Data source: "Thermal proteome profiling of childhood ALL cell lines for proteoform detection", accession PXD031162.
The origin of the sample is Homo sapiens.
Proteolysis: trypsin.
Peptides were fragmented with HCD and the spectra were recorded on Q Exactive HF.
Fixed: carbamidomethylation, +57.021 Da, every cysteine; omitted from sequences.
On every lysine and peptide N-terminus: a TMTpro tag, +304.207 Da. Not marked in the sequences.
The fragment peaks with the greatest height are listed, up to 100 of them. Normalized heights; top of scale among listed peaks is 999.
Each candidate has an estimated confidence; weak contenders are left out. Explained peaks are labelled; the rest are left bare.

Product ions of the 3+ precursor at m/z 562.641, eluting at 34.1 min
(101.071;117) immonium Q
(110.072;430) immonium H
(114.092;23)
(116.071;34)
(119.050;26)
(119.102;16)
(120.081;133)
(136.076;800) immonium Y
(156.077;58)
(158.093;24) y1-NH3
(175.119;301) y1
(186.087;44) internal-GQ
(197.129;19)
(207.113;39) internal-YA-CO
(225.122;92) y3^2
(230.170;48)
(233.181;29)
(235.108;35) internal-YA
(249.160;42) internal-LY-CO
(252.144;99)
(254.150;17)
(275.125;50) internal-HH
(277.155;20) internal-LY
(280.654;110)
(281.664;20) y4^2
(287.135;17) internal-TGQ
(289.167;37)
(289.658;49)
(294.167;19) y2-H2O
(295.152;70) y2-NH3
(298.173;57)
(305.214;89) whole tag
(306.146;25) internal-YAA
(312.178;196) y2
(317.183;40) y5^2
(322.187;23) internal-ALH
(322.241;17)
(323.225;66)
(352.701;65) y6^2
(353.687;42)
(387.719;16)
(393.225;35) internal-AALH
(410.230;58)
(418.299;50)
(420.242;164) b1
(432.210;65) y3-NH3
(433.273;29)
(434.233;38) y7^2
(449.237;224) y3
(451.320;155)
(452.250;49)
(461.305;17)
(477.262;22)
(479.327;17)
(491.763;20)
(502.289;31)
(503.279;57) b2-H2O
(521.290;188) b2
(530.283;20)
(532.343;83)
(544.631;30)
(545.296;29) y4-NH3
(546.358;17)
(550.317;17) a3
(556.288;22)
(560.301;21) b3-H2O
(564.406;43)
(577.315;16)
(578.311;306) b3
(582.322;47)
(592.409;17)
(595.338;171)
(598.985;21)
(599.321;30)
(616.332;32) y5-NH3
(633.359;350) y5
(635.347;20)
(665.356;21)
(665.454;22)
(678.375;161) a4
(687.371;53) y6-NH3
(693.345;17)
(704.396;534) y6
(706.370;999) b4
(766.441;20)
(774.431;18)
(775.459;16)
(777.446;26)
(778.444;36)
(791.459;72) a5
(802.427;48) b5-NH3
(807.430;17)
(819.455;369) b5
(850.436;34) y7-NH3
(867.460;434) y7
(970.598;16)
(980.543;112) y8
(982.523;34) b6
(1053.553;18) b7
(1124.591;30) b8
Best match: DTGQLYAALHHR - 99%
PTMs: only the fixed ones
Molecular formula: C68[13C]7H117N21[15N]2O21
Matched intensity: 77%
Bond coverage: 11 of 11
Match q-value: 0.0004
Source protein: Ran-binding protein 3 (RANBP3, Q9H6Z4)
Organism: Homo sapiens
Observed mass: 1684.901 Da
Residues whose order the peaks leave open: none